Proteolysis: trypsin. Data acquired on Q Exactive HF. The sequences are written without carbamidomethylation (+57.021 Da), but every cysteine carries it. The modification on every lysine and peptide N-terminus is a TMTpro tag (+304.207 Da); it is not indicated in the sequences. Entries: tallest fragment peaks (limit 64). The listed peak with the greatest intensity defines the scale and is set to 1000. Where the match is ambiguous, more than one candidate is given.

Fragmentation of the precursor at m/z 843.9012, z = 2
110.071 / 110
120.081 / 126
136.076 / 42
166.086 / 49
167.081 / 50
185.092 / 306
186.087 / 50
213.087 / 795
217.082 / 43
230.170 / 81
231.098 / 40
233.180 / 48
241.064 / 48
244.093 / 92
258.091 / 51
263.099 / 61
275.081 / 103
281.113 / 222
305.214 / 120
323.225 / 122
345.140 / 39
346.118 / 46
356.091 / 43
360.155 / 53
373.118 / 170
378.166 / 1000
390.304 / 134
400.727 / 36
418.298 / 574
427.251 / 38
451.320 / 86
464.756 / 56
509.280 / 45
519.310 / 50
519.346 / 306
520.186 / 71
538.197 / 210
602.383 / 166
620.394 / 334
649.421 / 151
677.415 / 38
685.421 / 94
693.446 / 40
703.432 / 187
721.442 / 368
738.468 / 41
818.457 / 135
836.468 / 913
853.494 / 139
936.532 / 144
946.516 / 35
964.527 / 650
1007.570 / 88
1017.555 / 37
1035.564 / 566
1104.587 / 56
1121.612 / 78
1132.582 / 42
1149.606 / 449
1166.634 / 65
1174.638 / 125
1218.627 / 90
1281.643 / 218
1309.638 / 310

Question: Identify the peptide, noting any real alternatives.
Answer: ITTTDQANCPDF (almost certain, 99%)

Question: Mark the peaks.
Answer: 378.166 y3, 836.468 b5, 213.087 internal-PD, 964.527 b6, 418.298 b1, 1035.564 b7, 1149.606 b8, 721.442 b4, 620.394 b3, 1309.638 b9, 185.092 internal-PD-CO, 519.346 b2, 281.113 y2, 1281.643 a9, 538.197 y4, 703.432 b4-H2O, 373.118 internal-CPD, 602.383 b3-H2O, 936.532 a6, 818.457 b5-H2O, 390.304 a1, 120.081 imm. F, 305.214 whole tag, 275.081 internal-NC, 244.093 internal-DQ, 1007.570 a7, 1121.612 a8, 520.186 y4-H2O, 263.099 y2-H2O, 360.155 y3-H2O, 258.091 internal-CP, 186.087 internal-AN, 166.086 y1, 346.118 internal-ANC, 217.082 internal-TD, 1132.582 b8-NH3, 693.446 a4, 345.140 internal-TDQ, 1017.555 b7-H2O, 946.516 b6-H2O

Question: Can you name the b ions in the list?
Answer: b1, b2, b3, b4, b5, b6, b7, b8 and b9.